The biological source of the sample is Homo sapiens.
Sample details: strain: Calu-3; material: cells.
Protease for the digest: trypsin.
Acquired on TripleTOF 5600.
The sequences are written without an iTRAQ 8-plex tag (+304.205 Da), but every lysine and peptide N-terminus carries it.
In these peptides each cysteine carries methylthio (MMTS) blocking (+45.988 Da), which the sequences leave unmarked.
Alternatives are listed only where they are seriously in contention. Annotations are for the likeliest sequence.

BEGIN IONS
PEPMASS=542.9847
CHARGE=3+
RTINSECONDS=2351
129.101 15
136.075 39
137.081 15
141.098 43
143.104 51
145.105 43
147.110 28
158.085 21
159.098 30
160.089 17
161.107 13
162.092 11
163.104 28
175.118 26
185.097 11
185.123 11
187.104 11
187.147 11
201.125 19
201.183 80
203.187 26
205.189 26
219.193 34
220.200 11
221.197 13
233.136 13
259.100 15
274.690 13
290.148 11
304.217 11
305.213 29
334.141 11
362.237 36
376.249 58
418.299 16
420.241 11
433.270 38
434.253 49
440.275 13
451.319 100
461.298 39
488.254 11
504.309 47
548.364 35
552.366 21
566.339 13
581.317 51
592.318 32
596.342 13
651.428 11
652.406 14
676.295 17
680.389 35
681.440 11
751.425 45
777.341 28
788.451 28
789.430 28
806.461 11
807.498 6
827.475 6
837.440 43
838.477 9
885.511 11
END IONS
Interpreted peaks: 274.690 y2 2+ | 305.213 intact tag | 376.249 b1 | 451.319 y1 | 504.309 b2 | 837.440 b5
Sequences that fit:
1) AQFADIEPK (0.95)
Modifications: only the fixed ones
Theoretical neutral mass: 1625.9238 Da
Cleavages seen: 5 of 8
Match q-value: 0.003
Source protein: Egl nine homolog 1 (EGLN1, Q9GZT9)
Position in protein: 351-359
Measured neutral mass: 1625.932 Da
Stretches of unproven order: F3-D5, I6-E7